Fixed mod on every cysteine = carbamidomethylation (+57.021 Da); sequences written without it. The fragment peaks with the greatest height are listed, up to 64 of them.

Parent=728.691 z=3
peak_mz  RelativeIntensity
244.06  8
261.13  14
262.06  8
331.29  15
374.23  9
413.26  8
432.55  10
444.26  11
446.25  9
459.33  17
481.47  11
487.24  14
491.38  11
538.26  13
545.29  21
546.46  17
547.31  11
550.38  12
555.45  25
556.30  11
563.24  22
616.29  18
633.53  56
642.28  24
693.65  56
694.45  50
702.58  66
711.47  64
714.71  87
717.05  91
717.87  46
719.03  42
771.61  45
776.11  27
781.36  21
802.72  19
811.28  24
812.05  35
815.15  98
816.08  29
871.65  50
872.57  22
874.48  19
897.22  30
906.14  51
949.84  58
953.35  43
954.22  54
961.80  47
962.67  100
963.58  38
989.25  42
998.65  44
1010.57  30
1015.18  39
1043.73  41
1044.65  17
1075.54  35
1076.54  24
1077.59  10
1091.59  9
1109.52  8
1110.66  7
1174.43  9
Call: unidentified
Measured neutral mass: 2183.051 Da

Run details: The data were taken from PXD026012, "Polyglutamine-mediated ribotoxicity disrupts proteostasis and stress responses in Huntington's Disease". The study covers Homo sapiens and Mus musculus. Experimental condition: method: CID, ion trap MS/MS peak list (MaxQuant). Proteins were cut into peptides with trypsin. Expect fragment mass errors of up to 0.5 m/z.